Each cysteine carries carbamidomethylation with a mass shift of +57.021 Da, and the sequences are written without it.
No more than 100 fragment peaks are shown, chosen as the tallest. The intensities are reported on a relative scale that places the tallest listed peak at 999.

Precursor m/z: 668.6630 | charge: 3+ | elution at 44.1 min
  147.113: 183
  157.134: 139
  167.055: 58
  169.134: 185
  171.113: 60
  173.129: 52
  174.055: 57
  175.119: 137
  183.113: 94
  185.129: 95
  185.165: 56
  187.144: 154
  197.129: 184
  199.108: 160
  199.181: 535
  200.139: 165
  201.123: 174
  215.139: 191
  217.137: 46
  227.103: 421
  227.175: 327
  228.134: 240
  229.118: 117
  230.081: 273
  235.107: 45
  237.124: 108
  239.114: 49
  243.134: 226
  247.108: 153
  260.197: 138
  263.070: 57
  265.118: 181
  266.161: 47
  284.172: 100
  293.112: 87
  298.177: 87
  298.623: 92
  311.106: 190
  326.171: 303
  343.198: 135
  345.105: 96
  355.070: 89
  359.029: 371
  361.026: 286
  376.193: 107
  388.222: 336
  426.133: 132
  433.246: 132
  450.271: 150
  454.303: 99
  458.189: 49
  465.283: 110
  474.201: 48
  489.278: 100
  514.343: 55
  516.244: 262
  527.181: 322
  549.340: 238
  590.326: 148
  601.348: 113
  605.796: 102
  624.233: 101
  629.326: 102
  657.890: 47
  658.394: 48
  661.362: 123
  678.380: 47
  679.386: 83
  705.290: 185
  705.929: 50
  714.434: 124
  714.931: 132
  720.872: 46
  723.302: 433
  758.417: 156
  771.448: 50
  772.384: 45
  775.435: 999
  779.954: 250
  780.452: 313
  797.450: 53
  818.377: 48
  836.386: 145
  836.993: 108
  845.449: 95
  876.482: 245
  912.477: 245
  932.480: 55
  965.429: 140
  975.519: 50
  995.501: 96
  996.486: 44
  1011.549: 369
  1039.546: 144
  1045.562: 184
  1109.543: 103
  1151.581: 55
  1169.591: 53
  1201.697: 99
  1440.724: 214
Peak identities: 147.11 (y1); 260.20 (y2); 450.27 (y3); 549.34 (y4); 678.38 (y5); 775.44 (y6); 388.22 (y6^2); 876.48 (y7); 1039.55 (y8); 311.11 (b2); 426.13 (b3); 527.18 (b4); 624.23 (b5); 723.30 (b6); 836.39 (b7); 965.43 (b8); 433.25 (y3-NH3); 661.36 (y5-NH3); 247.11 (b2-CH4SO); 705.29 (b6-H2O); 772.38 (b7-CH4SO); 818.38 (b7-H2O); 298.18 (int. TPV); 326.17 (int. PEV); 516.24 (int. PEVW(kyn)); 629.33 (int. PEVW(kyn)L)
Peptide: YM(ox)DTPVIEYTPEVW(kyn)LK
Estimated confidence: probable
Modified residues: oxidation on M2 and oxidation to kynurenine on W14; Theoretical neutral mass: 2002.9598 Da; Error: +3.7 ppm; Cleavages seen: 14 of 15; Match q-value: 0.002; Source protein: Uncharacterized protein (COPRO5265_0783, B5Y8N3); Residues: 72-87; Order taken from the database: Y1-M2

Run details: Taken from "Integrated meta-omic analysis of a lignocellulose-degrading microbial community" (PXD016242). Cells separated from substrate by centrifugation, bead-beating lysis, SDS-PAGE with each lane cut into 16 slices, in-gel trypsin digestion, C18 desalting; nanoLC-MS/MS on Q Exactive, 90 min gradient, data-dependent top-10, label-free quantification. The sample: organism: SEM1b microbial consortium (Ruminiclostridium thermocellum, Coprothermobacter proteolyticus, Methanothermobacter thermautotrophicus and others); material: cells from culture; medium: spruce cellulose medium; time: 13 h. Protein cleavage by trypsin. Precursors were fragmented using HCD; instrument: Q Exactive.